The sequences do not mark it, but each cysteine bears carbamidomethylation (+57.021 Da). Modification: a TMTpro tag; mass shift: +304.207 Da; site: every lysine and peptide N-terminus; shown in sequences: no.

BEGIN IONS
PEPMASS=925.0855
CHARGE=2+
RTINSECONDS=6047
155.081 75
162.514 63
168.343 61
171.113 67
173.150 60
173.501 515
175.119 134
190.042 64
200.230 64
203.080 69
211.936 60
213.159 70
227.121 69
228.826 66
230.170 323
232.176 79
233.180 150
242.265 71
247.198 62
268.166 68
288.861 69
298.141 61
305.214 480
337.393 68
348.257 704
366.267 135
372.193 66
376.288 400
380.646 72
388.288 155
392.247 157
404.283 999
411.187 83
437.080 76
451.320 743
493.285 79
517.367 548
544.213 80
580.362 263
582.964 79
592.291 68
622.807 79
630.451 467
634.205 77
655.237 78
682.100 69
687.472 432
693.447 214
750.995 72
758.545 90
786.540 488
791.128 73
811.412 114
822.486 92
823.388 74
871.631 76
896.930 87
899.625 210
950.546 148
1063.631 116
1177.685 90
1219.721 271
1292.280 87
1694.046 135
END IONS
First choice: VLLGVIQELEK - 99%
Mods: only the fixed ones; Explained intensity: 55%
Peak identities:
m/z 171.113: internal LG
m/z 213.159: internal VI
m/z 305.214: intact tag
m/z 376.288: a1
m/z 404.283: b1
m/z 451.320: y1
m/z 517.367: b2
m/z 580.362: y2
m/z 630.451: b3
m/z 687.472: b4
m/z 693.447: y3
m/z 758.545: a5
m/z 786.540: b5
m/z 822.486: y4
m/z 871.631: a6
m/z 899.625: b6
m/z 950.546: y5
m/z 1063.631: y6
m/z 1219.721: y8

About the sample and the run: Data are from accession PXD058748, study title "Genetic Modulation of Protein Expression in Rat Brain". Organism of origin: Rattus norvegicus. Sample details: material: whole brain. Proteins were proteolysed with trypsin. Acquired on Orbitrap Fusion with HCD.